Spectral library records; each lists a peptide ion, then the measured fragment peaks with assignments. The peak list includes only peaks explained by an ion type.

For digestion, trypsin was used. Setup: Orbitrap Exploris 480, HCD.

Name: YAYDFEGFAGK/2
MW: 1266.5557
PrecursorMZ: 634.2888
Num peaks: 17
102.056 8 E immonium
120.081 25 F immonium
129.103 26 y1-H2O
130.087 6 y1-NH3
136.076 100 Y immonium
147.114 13 y1
204.135 7 y2
207.114 49 a2
235.108 27 b2
275.173 10 y3
422.240 6 y4
479.263 12 y5
608.306 14 y6
755.371 25 y7
870.403 26 y8
1033.463 41 y9
1104.498 11 y10
Certainty: near certain

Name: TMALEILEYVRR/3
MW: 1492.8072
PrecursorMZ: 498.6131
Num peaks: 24
104.054 3 M immonium
112.088 2 R-NH3 immonium
157.135 4 AL-CO internal
175.121 7 y1
185.130 6 AL internal
205.102 26 a2
215.141 3 LE-CO internal
233.097 12 b2
243.136 4 LE internal
297.182 2 y4(2+)
304.135 5 b3
314.173 5 ALE internal
474.787 7 y7(2+)
539.311 14 y8(2+)
576.328 2 y4-NH3
595.851 23 y9(2+)
631.370 100 y10(2+)
696.888 14 y11(2+)
705.373 6 y5-NH3
722.401 3 y5
818.461 4 y6-NH3
835.489 3 y6
1060.600 2 y8-NH3
1077.608 2 y8
Certainty: near certain